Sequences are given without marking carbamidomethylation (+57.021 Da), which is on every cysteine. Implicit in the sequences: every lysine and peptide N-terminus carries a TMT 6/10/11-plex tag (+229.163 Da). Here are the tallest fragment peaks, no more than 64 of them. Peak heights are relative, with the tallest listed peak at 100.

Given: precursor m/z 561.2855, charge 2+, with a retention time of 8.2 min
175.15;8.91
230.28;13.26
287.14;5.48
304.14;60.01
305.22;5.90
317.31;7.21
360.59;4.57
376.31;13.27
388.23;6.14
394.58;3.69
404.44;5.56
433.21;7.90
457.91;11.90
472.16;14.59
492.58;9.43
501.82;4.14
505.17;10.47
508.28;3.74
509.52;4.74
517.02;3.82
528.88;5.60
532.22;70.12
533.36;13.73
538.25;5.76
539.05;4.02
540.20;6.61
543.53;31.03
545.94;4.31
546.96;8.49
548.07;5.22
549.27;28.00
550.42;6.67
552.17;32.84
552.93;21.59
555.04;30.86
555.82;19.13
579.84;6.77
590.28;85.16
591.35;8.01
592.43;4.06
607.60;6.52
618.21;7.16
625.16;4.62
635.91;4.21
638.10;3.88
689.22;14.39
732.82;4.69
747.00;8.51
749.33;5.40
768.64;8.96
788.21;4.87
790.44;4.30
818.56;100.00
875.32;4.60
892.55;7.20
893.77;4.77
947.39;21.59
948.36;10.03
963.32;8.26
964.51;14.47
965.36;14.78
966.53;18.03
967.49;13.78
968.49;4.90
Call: SASDVEER
Certainty: 99%
Modifications: only the fixed ones
Theoretical neutral mass: 1120.5563 Da
Bond coverage: 6 of 7
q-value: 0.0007
Observed mass: 1120.556 Da
Residues the ladder does not order: S3-D4
Identified fragments: 175.15 [y1] | 287.14 [y2-NH3] | 304.14 [y2] | 317.31 [b1] | 388.23 [b2] | 433.21 [y3] | 532.22 [y4] | 533.36 [y4 13C] | 552.17 [precursor-H2O^2+] | 590.28 [b4] | 591.35 [b4 13C] | 689.22 [b5] | 788.21 [y7-NH3] | 818.56 [b6] | 947.39 [b7] | 948.36 [b7 13C]

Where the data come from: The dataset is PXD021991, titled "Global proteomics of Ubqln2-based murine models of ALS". Organisms in this study: Homo sapiens and Mus musculus. The digest was prepared with trypsin. The data were collected using CID fragmentation. Fragment tolerance: 0.5 m/z.